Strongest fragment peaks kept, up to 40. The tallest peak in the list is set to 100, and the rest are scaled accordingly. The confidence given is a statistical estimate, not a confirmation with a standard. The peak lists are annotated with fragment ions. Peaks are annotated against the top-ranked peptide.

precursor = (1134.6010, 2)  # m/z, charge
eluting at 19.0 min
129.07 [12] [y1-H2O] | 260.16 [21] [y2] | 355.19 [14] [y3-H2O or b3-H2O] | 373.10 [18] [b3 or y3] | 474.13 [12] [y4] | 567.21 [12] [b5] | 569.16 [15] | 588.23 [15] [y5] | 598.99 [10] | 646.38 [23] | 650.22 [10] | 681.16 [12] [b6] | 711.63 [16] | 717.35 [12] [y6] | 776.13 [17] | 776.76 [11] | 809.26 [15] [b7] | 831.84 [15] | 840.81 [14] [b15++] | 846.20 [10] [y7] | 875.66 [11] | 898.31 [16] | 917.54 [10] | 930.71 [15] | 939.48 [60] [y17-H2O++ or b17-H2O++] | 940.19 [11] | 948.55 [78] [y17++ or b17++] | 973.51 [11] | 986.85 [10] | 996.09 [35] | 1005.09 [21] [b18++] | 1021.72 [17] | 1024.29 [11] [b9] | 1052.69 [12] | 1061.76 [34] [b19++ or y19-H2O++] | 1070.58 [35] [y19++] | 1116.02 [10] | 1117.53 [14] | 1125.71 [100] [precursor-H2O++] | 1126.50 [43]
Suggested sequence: KPFGHNQSQATILEENTILK
Confidence in the match: 99%
Lower-ranked matches: none
Calculated mass: 2267.1910 Da
Precursor mass error: -1.6 ppm
Matched intensity: 60%
Precursor neutral mass: 2267.187 Da
Order taken from the database: P2-H5, S8-Q9, A10-L13, T17-I18, L19-K20

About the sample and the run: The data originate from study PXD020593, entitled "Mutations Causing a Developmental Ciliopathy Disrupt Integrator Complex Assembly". Species listed for the study: Drosophila melanogaster and Homo sapiens. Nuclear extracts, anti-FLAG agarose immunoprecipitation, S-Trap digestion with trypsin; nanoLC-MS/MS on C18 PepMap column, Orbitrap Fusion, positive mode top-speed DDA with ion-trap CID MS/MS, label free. Conditions of this sample: strain: S2. Digestion: trypsin. Spectra from Orbitrap Fusion. Fragment m/z values are accurate only to about 0.5.